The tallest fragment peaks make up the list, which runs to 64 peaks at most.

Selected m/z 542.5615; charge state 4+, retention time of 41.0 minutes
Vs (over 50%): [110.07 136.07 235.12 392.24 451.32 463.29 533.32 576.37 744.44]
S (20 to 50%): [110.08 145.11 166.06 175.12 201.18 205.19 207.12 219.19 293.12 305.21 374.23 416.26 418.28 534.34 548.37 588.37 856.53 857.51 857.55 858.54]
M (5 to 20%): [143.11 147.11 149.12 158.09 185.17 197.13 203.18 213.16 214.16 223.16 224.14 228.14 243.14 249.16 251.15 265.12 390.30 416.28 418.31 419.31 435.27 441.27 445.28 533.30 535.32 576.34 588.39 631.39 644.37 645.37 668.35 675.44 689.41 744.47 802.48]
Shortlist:
* (itraq8)-SALVQIYELEEHK(itraq8) (confident, 98%)
PTMs: an iTRAQ 8-plex tag on the N-terminus and an iTRAQ 8-plex tag on K13; Chemical formula: C84[13C]14H159N23[15N]2O29; Calculated monoisotopic mass: 2166.2146 Da; Mass error: +1.1 ppm; Share of listed intensity explained: 32%; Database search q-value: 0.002; Source protein: 5'-AMP-activated protein kinase subunit gamma-1 (PRKAG1, A0ABI7Z8H6); Protein positions: 94-106; Organism: Felis catus; Observed mass: 2166.217 Da; Residues whose order the peaks leave open: Q5-E11
Peak identities: y1 at 451.32, y2 at 588.37, b1 at 392.24, b2 at 463.29, b3 at 576.37, b4 at 675.44, b2-H2O at 445.28, a3 at 548.37, imm. H at 110.07, imm. Y at 136.07, cleaved tag at 305.21

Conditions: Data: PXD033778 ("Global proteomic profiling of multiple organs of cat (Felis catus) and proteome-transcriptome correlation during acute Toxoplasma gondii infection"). The sample was prepared from Felis catus. Proteins were digested with trypsin. Run on TripleTOF 5600.